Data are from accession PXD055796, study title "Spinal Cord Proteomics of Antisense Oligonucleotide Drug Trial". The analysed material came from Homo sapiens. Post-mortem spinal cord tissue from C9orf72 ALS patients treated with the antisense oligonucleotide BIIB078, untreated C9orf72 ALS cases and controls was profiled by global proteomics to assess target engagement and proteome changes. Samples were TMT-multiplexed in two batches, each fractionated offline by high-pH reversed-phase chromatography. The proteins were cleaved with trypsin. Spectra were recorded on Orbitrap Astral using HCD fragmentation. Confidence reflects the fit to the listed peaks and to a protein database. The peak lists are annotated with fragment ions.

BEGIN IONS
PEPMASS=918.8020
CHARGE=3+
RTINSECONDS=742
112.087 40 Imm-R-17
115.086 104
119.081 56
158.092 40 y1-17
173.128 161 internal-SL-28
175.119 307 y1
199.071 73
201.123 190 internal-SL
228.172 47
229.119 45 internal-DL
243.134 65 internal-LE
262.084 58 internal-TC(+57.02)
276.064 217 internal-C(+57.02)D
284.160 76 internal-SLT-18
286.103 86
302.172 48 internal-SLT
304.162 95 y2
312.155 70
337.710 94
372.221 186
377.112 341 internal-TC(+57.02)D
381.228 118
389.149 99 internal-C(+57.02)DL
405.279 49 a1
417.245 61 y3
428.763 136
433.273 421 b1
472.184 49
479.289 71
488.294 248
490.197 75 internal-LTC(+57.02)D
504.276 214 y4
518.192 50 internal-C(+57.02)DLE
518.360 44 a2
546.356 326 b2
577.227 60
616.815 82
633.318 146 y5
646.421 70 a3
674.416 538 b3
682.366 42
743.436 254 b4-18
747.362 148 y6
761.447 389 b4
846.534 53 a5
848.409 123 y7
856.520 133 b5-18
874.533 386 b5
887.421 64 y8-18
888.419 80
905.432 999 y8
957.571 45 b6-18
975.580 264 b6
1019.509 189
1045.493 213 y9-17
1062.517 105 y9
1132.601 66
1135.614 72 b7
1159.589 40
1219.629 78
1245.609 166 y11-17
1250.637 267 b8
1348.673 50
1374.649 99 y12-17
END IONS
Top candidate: (+304.21)-QLQSLTC(+57.02)DLESLR(+0.98)GTNESLER
ID confidence: 0.90
Chemical formula: C107[13C]7H193N31[15N]2O43S
Order not fixed by the main ion series: L9-L12